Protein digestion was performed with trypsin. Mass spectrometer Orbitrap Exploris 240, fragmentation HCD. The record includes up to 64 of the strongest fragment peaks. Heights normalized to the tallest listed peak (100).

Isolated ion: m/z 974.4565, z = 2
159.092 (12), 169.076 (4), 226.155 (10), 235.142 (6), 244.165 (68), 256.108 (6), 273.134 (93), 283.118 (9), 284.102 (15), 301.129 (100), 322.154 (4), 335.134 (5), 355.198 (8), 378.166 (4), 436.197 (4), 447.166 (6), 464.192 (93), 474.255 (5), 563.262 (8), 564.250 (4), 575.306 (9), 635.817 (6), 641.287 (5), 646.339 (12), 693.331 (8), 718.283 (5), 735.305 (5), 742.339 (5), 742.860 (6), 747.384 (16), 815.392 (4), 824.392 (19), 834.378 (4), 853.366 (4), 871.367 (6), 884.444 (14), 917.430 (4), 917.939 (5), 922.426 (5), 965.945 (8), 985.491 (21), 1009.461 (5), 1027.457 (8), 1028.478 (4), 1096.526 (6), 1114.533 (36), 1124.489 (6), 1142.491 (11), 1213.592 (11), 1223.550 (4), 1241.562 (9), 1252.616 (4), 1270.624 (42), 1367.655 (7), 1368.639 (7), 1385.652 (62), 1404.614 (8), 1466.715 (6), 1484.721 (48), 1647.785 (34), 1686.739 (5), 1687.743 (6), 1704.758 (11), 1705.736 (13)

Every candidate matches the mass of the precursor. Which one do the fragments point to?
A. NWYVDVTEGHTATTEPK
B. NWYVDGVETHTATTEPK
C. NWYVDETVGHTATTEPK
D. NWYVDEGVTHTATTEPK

NWYVDGVETHTATTEPK, choice B.

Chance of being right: 99%
Peak identities:
159.092,Imm-W
226.155,y(2)-H2O
244.165,y(2)
273.134,a(2)
283.118,b(2)-H2O
284.102,b(2)-NH3
301.129,b(2)
355.198,y(3)-H2O
378.166,int YVD
436.197,a(3)
447.166,b(3)-NH3
464.192,b(3)
474.255,y(4)
563.262,b(4)
575.306,y(5)
635.817,y(12)(2+)
646.339,y(6)
693.331,y(13)(2+)
718.283,b(6)-NH3
735.305,b(6)
742.860,y(14)(2+)
747.384,y(7)
815.392,y(15)-H2O(2+)
824.392,y(15)(2+)
834.378,b(7)
884.444,y(8)
917.430,y(16)(2+)
917.939,y(16)(2+)+i
965.945,precursor-NH3(2+)
985.491,y(9)
1096.526,y(10)-H2O
1114.533,y(10)
1213.592,y(11)
1252.616,y(12)-H2O
1270.624,y(12)
1367.655,y(13)-H2O
1368.639,y(13)-NH3
1385.652,y(13)
1466.715,y(14)-H2O
1484.721,y(14)
1647.785,y(15)
1686.739,b(15)-H2O
1687.743,b(15)-H2O+i
1704.758,b(15)